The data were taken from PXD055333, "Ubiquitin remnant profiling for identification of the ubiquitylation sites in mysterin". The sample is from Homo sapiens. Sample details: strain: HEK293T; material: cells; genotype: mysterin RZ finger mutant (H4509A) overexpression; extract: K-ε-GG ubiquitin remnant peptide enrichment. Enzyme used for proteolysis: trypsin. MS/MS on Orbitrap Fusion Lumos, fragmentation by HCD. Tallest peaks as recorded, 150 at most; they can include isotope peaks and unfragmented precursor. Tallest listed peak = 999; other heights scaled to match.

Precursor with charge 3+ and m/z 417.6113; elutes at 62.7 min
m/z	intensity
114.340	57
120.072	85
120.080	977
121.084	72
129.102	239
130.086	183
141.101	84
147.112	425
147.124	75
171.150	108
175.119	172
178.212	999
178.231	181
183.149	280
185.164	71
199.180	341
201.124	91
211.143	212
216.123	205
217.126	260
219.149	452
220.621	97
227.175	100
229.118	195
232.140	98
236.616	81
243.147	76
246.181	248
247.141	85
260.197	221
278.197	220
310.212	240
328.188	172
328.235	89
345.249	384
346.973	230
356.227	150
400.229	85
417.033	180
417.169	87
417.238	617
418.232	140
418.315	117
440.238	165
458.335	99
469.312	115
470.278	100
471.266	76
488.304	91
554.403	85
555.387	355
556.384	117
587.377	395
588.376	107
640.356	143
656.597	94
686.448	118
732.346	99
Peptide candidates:
#1 LIK(gg)LNPIVVK, very high, 99%
Calculated mass: 1249.8122 Da
Mass error: -0.1 ppm
Intensity explained: 25%
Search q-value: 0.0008
Protein: Symplekin (SYMPK, Q92797)
Taxon: Homo sapiens
Precursor neutral mass: 1249.812 Da
Ions assigned:
147.112 y1
246.181 y2
345.249 y3
458.335 y4
555.387 y5
278.197 y5²⁺
227.175 b2
469.312 b3
129.102 y1-H2O
130.086 y1-NH3
199.180 a2
310.212 int(PIV)